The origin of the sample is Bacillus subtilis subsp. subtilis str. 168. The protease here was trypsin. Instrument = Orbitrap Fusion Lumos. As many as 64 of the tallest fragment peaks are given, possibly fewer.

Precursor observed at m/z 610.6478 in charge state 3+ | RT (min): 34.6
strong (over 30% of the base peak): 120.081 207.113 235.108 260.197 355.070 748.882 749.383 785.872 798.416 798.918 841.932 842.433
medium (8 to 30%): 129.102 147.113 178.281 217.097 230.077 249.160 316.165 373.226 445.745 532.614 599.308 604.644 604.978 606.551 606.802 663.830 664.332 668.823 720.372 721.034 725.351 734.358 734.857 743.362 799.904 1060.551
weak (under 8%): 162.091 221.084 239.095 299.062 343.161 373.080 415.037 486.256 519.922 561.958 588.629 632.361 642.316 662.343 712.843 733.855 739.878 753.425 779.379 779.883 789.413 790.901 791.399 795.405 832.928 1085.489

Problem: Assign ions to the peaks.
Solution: y1 at 147.113, y2 at 260.197, y5 at 632.361, y6(2+) at 373.226, y9 at 1060.551, y10(2+) at 599.308, y12(2+) at 720.372, y13(2+) at 748.882, y14(2+) at 798.416, y14(3+) at 532.614, y15(2+) at 841.932, b2 at 235.108, b10 at 1085.489, b14(2+) at 785.872, y1-H2O at 129.102, y4-H2O at 486.256, y13-H2O(2+) at 739.878, y14-H2O(2+) at 789.413, y15-H2O(2+) at 832.928, b2-H2O at 217.097, b3-H2O at 316.165, a2 at 207.113, precursor-H2O(3+) at 604.644, imm(F) at 120.081, precursor-H2O(3+) iso1 at 604.978, y13(2+) iso1 at 749.383, y14(2+) iso1 at 798.918, y15(2+) iso1 at 842.433

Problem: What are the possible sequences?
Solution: FSVGIEHAEDLKEDLK
Est. probability: 0.99